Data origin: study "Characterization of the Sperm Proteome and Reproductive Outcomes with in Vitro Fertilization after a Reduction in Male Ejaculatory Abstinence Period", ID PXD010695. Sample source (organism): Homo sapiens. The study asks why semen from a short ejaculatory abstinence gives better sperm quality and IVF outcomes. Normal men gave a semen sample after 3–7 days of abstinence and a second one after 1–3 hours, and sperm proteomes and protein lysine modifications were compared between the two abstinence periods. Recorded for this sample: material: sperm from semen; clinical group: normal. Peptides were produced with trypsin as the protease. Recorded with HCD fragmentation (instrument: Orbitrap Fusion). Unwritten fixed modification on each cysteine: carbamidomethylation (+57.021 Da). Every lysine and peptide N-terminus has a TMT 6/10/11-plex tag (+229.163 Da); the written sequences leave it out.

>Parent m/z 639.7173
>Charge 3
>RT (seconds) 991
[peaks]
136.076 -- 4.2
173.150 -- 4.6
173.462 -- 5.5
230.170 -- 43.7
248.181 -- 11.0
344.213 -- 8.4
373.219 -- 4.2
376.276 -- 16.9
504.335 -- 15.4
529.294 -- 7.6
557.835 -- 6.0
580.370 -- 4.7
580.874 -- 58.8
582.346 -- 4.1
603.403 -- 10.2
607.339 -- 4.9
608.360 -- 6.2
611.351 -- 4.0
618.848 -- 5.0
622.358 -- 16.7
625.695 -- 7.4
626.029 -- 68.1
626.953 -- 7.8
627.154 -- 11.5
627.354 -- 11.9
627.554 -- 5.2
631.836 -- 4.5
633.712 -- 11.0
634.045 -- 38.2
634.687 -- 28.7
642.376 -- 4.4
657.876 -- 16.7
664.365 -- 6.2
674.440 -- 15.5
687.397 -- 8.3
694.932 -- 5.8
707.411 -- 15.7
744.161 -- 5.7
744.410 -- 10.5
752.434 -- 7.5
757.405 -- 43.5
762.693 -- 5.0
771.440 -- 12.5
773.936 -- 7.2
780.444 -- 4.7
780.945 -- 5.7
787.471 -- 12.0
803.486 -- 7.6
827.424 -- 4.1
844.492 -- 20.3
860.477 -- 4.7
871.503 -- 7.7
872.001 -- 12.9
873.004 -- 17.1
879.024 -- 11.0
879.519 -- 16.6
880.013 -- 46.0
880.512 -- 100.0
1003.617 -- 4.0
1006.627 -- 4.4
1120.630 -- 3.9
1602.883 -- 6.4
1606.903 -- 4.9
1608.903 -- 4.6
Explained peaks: 376.276 y1, 504.335 y2, 603.403 y3, 674.440 y4, 803.486 y5, 580.874 y6++, 694.932 y8++, 787.471 y10++, 344.213 b1, 529.294 b3, 642.376 b4, 757.405 b5, 557.835 b6++, 622.358 b7++, 657.876 b8++, 707.411 b9++, 771.440 b10++, 633.712 precursor-H2O+++, 634.045 precursor-NH3+++, 230.170 tag ion
Putative IDs: {"NGQIDKEAVQK": "firm, 99%"}
Calculated mass: 1916.1300 Da | Cleavages seen: 9 of 10 | Protein match: ATP-dependent 6-phosphofructokinase, platelet type (PFKP, Q01813) | Measured neutral mass: 1916.130 Da